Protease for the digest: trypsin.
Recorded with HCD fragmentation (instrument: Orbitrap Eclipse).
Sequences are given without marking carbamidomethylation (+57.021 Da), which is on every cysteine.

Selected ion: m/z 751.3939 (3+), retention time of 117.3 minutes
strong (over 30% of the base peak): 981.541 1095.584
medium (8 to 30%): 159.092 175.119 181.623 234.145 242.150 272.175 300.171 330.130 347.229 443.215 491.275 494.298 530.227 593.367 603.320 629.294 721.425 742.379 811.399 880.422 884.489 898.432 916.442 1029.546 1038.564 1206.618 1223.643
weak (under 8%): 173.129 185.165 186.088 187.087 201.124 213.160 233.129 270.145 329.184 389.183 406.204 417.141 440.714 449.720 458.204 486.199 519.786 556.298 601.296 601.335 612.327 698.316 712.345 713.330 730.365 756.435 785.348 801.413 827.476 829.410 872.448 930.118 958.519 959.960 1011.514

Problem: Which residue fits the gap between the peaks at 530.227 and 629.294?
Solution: gap=99.067; residue=valine (V); residue mass=99.068

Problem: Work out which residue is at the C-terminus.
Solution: K, lysine.

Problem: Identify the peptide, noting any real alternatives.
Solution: LWDDVLSSLQGGPYQVFLSK
Reliability: 99%

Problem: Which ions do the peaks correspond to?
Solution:
imm W	159.092
internal LS-CO	173.129
internal VL-CO	185.165
internal QG	186.088
internal LS	201.124
internal VL	213.160
y2	234.145
internal LQ	242.150
a2	272.175
b2	300.171
internal SLQ	329.184
internal DDV	330.130
y3	347.229
internal PYQ	389.183
internal WDD	417.141
internal DDVL	443.215
y8^2	491.275
y4	494.298
y9^2	519.786
b4	530.227
y5	593.367
a5	601.296
y11-H2O^2	603.320
y11^2	612.327
b5	629.294
y6	721.425
b6	742.379
a7	801.413
b7-H2O	811.399
b7	829.410
y7	884.489
b8-H2O	898.432
b8	916.442
y8	981.541
b9-H2O	1011.514
y9	1038.564
y10	1095.584
y11-NH3	1206.618
y11	1223.643

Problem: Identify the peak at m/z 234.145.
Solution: m/z: 234.145 | Ion: y2 | Description: the last 2 residues (SK), charge 1+

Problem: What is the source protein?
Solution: E3 ubiquitin-protein ligase UHRF (H671_5g15174, A0A061I1Z0), residues 722 to 741; it is shared, with other genes numbering 2.

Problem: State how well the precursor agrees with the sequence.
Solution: The m/z should be 751.3914 in theory, so the error is +3.3 ppm.

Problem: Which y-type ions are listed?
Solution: y2, y3, y4, y5, y6, y7, y8, y9, y10 and y11.